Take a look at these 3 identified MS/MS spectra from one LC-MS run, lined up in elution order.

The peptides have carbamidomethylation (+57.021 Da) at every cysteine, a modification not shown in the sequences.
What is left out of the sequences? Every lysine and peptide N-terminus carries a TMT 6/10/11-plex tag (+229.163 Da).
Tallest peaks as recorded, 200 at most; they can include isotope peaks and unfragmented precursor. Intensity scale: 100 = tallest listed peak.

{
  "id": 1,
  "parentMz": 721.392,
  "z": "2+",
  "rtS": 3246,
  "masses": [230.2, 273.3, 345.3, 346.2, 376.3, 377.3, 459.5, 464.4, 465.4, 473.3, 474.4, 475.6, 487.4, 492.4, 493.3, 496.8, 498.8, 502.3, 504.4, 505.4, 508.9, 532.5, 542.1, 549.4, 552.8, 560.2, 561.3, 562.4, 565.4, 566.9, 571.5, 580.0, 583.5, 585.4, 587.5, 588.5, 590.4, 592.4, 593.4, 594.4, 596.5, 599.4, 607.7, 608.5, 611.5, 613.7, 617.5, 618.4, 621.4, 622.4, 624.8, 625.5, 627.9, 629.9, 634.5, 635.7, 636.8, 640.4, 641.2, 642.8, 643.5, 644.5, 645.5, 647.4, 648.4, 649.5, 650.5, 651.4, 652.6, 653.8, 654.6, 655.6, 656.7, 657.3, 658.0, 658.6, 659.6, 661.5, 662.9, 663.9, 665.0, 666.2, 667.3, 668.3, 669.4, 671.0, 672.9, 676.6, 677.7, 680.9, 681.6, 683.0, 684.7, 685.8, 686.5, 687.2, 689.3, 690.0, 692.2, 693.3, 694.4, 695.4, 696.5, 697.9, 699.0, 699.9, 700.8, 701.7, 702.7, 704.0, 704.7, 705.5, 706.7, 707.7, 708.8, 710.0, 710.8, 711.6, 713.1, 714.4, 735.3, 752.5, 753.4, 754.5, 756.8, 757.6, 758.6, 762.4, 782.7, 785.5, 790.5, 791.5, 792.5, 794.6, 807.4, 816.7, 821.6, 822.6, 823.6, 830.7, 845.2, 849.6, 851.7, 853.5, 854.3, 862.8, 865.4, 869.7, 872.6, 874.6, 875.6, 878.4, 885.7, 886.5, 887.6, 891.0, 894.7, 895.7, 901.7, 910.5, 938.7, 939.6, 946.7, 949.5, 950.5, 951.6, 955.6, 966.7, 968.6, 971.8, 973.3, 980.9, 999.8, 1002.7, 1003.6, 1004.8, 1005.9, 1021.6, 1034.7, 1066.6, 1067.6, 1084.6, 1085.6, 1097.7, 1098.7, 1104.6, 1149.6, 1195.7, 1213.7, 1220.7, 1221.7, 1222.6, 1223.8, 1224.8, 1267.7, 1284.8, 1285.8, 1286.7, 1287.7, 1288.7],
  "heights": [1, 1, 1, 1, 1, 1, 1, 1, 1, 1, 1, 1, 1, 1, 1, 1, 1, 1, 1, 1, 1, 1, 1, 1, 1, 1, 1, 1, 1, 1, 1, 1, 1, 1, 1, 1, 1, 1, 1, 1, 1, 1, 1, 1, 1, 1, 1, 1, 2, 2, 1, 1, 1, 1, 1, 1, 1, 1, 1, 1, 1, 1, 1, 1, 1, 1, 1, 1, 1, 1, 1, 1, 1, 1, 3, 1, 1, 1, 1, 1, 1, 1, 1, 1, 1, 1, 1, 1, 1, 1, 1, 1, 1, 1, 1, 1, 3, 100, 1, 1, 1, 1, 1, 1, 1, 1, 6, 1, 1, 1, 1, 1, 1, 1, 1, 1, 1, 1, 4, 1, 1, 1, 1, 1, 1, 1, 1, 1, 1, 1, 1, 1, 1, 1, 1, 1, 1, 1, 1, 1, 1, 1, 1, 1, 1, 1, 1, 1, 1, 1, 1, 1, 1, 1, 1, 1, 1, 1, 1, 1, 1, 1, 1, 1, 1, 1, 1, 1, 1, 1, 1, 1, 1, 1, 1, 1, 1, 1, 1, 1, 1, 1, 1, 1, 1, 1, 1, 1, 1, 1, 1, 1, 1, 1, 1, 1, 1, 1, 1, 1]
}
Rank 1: DFEVAM[Oxidation]QK - 0.90
Elemental formula: C58[13C]8H106N12[15N]2O19S | Protein match: ATPase family AAA domain-containing protein 2 (ATAD2, Q6PL18)
Identified fragments: b3+ at 621.4

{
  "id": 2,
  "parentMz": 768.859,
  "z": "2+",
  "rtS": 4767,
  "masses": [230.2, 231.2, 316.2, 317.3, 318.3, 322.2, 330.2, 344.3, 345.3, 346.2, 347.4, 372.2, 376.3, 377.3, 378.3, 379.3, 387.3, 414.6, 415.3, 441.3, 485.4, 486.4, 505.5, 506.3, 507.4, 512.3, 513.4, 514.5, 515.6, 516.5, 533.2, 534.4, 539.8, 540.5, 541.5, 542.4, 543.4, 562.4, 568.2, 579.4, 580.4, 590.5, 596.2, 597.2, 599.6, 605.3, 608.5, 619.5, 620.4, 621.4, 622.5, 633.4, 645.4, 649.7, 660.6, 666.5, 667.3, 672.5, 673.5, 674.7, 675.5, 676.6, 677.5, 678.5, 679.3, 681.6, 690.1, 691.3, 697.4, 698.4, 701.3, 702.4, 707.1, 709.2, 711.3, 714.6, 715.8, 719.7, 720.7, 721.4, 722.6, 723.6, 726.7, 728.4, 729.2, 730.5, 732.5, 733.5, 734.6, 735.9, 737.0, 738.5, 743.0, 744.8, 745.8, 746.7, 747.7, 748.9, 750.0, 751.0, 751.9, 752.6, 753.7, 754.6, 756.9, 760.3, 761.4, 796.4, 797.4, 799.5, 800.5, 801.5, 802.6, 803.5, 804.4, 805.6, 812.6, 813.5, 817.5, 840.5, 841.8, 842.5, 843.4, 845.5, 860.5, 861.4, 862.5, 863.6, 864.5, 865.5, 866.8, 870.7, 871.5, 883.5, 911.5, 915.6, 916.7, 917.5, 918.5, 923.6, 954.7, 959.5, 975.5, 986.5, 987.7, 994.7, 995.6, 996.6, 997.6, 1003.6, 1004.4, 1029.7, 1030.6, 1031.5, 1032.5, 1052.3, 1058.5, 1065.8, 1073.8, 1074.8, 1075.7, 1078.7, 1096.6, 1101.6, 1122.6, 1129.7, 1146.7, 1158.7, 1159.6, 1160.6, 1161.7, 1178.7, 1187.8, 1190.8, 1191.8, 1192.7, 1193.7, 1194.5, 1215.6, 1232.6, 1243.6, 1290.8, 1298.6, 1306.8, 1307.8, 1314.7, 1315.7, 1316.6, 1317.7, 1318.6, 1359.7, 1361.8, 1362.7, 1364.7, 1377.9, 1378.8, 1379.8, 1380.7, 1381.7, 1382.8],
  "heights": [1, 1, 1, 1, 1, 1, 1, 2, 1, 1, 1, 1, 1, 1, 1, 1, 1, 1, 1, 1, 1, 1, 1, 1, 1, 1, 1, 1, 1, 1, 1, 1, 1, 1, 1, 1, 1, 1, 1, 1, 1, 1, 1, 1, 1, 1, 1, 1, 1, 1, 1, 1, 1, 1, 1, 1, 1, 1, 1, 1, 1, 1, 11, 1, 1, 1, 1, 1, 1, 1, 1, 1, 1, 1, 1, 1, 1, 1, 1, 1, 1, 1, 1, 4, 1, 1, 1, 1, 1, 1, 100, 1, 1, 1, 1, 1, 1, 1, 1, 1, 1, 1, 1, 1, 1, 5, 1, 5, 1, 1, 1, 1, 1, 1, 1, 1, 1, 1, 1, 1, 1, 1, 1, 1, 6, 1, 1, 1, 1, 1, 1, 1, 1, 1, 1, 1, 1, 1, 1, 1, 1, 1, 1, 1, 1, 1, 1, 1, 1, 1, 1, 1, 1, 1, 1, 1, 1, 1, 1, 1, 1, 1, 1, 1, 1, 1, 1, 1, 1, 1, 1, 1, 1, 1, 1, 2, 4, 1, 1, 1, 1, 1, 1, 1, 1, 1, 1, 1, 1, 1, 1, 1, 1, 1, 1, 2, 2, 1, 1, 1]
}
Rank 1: NAFDYFNNM[Oxidation]R - 0.90
Elemental formula: C65[13C]4H98N17[15N]O20S | Protein match: WD repeat-containing protein 44 (WDR44, Q5JSH3)
Identified fragments: b4+ at 677.5, b4+ iso1 at 678.5, y6+ at 860.5, y6+ iso1 at 861.4, y9+ at 1193.7

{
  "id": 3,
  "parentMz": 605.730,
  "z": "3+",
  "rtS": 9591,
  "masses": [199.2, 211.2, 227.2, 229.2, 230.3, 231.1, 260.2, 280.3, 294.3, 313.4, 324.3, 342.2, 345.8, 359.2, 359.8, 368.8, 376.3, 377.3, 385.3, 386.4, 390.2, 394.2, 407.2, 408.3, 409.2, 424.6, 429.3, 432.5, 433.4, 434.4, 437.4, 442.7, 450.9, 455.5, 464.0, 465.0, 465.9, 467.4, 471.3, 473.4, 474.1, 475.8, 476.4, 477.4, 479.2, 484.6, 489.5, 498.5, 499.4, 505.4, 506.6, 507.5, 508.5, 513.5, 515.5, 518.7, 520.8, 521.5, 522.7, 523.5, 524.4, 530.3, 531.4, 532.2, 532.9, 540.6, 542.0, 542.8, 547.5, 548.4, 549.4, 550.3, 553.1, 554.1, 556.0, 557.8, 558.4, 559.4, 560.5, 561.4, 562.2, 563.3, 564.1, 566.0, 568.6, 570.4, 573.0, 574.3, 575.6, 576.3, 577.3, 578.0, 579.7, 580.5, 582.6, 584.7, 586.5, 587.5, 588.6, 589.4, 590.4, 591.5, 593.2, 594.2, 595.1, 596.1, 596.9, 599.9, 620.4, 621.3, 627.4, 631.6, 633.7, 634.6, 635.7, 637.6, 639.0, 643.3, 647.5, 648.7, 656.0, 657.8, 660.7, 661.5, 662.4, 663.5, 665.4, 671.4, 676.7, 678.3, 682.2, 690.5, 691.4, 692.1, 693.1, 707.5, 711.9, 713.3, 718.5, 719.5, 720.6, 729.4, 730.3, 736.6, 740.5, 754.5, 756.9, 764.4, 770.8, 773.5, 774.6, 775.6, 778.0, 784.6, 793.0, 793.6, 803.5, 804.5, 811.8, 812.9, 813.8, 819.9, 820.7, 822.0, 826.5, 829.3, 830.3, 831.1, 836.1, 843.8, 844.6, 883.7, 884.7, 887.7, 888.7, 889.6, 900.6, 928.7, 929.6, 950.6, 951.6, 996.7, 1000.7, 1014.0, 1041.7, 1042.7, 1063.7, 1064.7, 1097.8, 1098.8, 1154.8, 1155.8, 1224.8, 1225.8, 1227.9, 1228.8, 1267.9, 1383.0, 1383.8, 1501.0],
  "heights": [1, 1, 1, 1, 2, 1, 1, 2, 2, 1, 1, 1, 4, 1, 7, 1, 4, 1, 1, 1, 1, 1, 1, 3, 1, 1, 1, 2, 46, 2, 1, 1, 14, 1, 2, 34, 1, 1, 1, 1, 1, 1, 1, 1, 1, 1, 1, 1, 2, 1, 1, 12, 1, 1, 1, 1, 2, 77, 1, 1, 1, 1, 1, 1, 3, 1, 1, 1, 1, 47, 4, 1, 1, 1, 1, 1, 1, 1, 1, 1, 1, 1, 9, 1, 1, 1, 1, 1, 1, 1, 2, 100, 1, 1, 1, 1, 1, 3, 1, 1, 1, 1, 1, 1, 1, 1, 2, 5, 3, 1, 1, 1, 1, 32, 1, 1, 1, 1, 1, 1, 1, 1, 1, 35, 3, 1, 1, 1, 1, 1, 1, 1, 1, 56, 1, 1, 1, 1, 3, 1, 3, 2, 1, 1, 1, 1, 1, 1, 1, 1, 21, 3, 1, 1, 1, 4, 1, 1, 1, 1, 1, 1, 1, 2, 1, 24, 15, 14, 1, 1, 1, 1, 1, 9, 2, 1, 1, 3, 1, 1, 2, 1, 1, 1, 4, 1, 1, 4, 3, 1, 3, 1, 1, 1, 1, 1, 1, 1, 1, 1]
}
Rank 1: KMPLLLIDGK - 0.99
Elemental formula: C76[13C]12H154N15[15N]3O19S | Protein match: Lymphocyte cytosolic protein 2 (LCP2, Q13094)
Identified fragments: b1++ at 294.3, b2++ at 359.8, y1+ at 376.3, y1+ iso1 at 377.3, b3++ at 408.3, y2+ at 433.4, y2+ iso1 at 434.4, b4++ at 465.0, b5++ at 521.5, y3+ at 548.4, b6++ at 578.0, b1+ at 587.5, b1+ iso1 at 588.6, parent-H2O+++ at 599.9, b7++ at 634.6, y4+ at 661.5, y4+ iso1 at 662.4, b8++ at 692.1, b2+ at 718.5, b2+ iso1 at 719.5, b9++ at 720.6, y5+ at 774.6, y5+ iso1 at 775.6, y6+ at 887.7, y6+ iso1 at 888.7, b4+ at 928.7, b4+ iso1 at 929.6, b5+ at 1041.7, b5+ iso1 at 1042.7, y8+ at 1097.8, y8+ iso1 at 1098.8, b6+ at 1154.8, b6+ iso1 at 1155.8

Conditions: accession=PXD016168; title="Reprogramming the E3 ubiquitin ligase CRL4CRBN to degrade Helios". Sample from Homo sapiens. The sample: run type: fraction series; strain: Jurkat; material: cells; health: T-cell acute lymphoblastic leukemia cell line; time: 4 hours; tmt channels: vehicle (DMSO) x3, ALV1 1 µM, ALV2 1 µM; fraction: 16. Digestion of the proteins employed trypsin. Fragmentation was carried out by CID, with Orbitrap Fusion Lumos as the instrument. Fragment tolerance: 0.5 m/z.